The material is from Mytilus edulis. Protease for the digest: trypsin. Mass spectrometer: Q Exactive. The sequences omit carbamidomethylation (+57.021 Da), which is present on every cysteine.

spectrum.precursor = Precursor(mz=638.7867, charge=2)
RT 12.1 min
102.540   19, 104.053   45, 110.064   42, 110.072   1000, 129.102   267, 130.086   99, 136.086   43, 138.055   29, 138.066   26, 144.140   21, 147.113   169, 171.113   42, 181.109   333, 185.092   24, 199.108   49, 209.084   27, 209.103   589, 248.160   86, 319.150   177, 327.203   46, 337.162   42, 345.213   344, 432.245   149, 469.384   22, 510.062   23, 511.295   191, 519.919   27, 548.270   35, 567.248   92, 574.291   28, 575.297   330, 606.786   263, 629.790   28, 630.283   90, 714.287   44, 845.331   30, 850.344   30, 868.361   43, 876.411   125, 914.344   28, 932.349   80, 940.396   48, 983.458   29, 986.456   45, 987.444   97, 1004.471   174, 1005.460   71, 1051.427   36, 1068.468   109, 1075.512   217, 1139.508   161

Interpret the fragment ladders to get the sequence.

Charge 2+ and m/z 638.7867 put the neutral mass of the precursor at 1275.559 Da.

y series, reading in from the C-terminus, initial value water plus a proton (19.018):
y1 147.113: +128.095 = K
y2 248.160: +101.047 = T
y3 345.213: +97.053 = P
y4 432.245: +87.032 = S
y 1068.468: +636.223 = unidentified residues
y 1139.508: +71.040 = A
MH+ - last y ion: 137.06 = H

With a proton (1.007) as the starting point, the b ladder from the N-terminus reads:
b2 209.103: +208.096 = a mass that would fit A + H
b3 337.162: +128.059 = Q
b5 567.248: +230.086 = a mass that would fit E + T
b6 714.287: +147.039 = M(+15.99)
b7 845.331: +131.044 = M

Sequence with mass gaps: HAQ{230.086}M[+15.9949]MSPTK.

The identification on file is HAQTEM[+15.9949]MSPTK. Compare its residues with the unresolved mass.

230.086: TE, 230.090 by calculation
The peptide's calculated mass is 1275.559 Da.

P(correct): 0.95
Annotation: 147.113: y1 +K | 248.160: y2 +T | 345.213: y3 +P | 432.245: y4 +S | 1068.468: y9 | 1139.508: y10 +A | 209.103: b2 +HA | 337.162: b3 +Q | 567.248: b5 +TE | 714.287: b6 +M[+15.9949] | 845.331: b7 +M | 129.102: y1-H2O | 130.086: y1-NH3 | 327.203: y3-H2O | 876.411: y8-CH4SO | 1004.471: y9-CH4SO | 1075.512: y10-CH4SO | 319.150: b3-H2O | 868.361: b8-CH4SO | 914.344: b8-H2O | 181.109: a2 | 606.786: parent-CH4SO++ | 171.113: int. PT-CO | 185.092: int. SP | 199.108: int. PT | 104.053: imm(M) | 110.072: imm(H)